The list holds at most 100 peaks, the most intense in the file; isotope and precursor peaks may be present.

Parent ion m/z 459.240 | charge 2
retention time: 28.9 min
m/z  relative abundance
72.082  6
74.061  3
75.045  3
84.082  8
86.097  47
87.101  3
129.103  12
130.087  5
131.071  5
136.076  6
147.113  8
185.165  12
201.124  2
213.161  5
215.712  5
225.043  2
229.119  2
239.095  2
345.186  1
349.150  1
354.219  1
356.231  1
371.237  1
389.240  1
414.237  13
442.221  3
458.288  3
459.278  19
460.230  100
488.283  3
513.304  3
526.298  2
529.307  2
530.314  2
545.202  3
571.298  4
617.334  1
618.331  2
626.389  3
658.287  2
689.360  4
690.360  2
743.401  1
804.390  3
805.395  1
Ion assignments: 147.113 = y1 +K, 389.240 = y3 +EL, 526.298 = y4 +H, 689.360 = y5 +Y, 345.186 = y5^2, 804.390 = y6 +D, 229.119 = b2 +ID, 658.287 = b5 +YHE, 129.103 = y1-18, 130.087 = y1-17, 201.124 = a2, 545.202 = DYHE internal, 84.082 = K-17 immonium, 86.097 = L/I immonium, 136.076 = Y immonium, 87.101 = L/I immonium+i, 690.360 = y5+i, 805.395 = y6+i
Possible sequences:
* IDYHELK (confidence 99%)
Molecular formula: C42H64N10O13
Calculated mass: 916.4654 Da
Share of listed intensity explained: 36%
Cleavages seen: 6 of 6
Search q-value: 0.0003
Precursor neutral mass: 916.465 Da
Stretches of unproven order: none

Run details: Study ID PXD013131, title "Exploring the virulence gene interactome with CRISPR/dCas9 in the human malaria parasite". organism=Plasmodium falciparum 3D7. Proteins were subjected to digestion with trypsin. Data were collected with HCD fragmentation on Q Exactive HF-X.